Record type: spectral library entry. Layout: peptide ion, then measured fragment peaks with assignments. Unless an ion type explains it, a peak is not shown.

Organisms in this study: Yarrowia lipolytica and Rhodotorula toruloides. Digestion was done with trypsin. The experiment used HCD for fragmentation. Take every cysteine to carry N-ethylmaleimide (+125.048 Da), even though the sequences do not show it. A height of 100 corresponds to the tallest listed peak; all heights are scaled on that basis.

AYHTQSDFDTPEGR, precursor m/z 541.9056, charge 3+
110.070	45	imm. H
120.080	100	imm. F
136.075	22	imm. Y
175.119	25	y_1
229.621	58	y_4++
232.139	39	y_2
372.164	17	b_3
458.235	93	y_4
559.283	32	y_5
674.308	38	y_6
803.331	47	b_7
1065.423	26	b_9
Reliability: confident

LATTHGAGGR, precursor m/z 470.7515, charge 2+
110.071	43	imm. H
157.133	22	a_2
175.118	16	y_1
185.128	22	b_2
239.113	6	int(TH)
277.643	53	y_6++
319.161	6	y_7-H2O++
328.168	43	y_7++
360.200	13	y_4
369.215	9	b_4-H2O
369.685	27	y_8-H2O++
378.692	100	y_8++
405.203	23	y_9-H2O++
414.211	56	y_9++
417.222	95	y_5
554.282	76	y_6
655.330	34	y_7
756.379	48	y_8
827.415	10	y_9
Reliability: confident

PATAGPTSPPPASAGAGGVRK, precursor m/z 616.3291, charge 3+
141.101	9	a_2
169.096	13	b_2
252.133	7	b_3-H2O
270.144	13	b_3
322.695	6	y_7++
323.171	7	b_4-H2O
341.181	8	b_4
363.202	6	int(PPPA)
380.192	9	b_5-H2O
398.203	8	b_5
401.729	6	y_9++
485.775	8	y_11++
516.322	14	y_5
534.301	40	y_12++
578.292	5	b_7-H2O
582.827	100	y_13++
587.358	9	y_6
610.328	10	precursor-H2O+++
626.344	12	y_14++
644.383	37	y_7
665.325	37	b_8-H2O
683.335	23	b_8
715.420	15	y_8
725.394	27	y_16++
753.904	29	y_17++
780.391	5	b_9
789.423	10	y_18++
802.452	25	y_9
839.947	12	y_19++
873.489	14	y_10
970.542	58	y_11
1067.594	42	y_12
1164.646	25	y_13
Reliability: confident

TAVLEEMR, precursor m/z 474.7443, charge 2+
143.118	3	int(AV-CO)
145.097	53	a_2
158.092	2	y_1-NH3
171.113	2	int(AV)
173.092	59	b_2
175.119	6	y_1
185.165	11	int(VL-CO)
213.160	6	int(VL)
215.139	1	int(LE-CO)
243.134	2	int(LE)
254.150	2	b_3-H2O
272.161	18	b_3
289.133	2	y_2-NH3
306.160	15	y_2
339.169	3	y_5++
372.177	1	int(LEE)
385.245	1	b_4
388.703	4	y_6++
435.203	12	y_3
465.741	2	precursor-H2O++
546.234	3	y_4-H2O
564.245	54	y_4
660.300	2	y_5-NH3
677.329	100	y_5
776.397	86	y_6
847.433	10	y_7
Reliability: confident